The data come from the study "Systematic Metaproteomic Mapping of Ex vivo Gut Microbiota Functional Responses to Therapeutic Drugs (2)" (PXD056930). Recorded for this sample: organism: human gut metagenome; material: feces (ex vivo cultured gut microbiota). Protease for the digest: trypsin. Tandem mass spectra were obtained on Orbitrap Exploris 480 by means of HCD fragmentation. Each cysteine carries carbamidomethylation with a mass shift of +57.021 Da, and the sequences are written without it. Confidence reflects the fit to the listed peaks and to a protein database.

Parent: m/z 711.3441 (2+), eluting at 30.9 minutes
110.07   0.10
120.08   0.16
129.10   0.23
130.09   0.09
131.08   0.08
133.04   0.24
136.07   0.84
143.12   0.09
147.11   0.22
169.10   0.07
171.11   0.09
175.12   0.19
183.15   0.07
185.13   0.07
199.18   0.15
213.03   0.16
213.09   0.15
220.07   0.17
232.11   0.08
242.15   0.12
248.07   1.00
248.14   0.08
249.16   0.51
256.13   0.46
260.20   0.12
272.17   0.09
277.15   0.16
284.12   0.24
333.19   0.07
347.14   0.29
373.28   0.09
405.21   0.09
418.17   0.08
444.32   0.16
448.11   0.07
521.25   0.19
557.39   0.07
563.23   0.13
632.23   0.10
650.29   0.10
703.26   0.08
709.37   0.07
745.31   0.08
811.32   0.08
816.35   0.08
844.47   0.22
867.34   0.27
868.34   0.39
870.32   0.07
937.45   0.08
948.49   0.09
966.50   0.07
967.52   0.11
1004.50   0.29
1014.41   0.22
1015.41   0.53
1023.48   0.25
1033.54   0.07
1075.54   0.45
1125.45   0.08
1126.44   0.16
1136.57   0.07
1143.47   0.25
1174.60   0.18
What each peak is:
y1-H2O 129.10
y1-NH3 130.09
imm C(cam) 133.04
y1 147.11
a2 220.07
b2 248.07
y2 260.20
b3 347.14
y3 373.28
b4 418.17
y4 444.32
int(CGN(deam)D) 448.11
y5 557.39
y8 844.47
y9 1004.50
y10 1075.54
y11 1174.60
First choice: SCVACGN(deam)DIALIK
Confidence in the match: high
Modifications: deamidation on N7; Mass error: +3.2 ppm; Intensity explained: 34%; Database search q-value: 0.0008